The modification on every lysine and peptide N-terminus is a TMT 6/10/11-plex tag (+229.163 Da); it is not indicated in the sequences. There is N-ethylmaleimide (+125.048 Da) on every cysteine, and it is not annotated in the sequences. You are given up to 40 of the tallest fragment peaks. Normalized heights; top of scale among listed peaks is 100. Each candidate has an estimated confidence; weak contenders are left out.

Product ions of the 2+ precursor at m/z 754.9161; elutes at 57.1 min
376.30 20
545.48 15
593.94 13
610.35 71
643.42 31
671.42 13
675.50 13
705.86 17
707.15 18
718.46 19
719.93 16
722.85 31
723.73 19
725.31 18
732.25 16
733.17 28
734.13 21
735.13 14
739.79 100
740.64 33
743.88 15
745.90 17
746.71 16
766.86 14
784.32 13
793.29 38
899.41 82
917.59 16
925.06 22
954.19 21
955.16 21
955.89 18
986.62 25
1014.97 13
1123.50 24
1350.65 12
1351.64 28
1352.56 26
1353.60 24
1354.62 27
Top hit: GVGCLDFSK (confidence 99%)
Modified residues: only the fixed ones; Protein match: Echinoderm microtubule-associated protein-like 4 (Eml4, Q3UMY5); Observed mass: 1507.818 Da
Peaks accounted for:
b6 899.41
y3 610.35
y7 1123.50
y1 376.30
y4 725.31
parent-H2O^2 745.90
b4 671.42
b5 784.32

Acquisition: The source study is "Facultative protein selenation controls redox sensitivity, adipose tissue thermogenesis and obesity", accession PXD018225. Sampled organism(s): Mus musculus. The proteins were cleaved with trypsin. Spectra from LTQ Orbitrap Velos, fragmentation method CID. Fragments were measured at unit resolution, so match them within 0.5 m/z.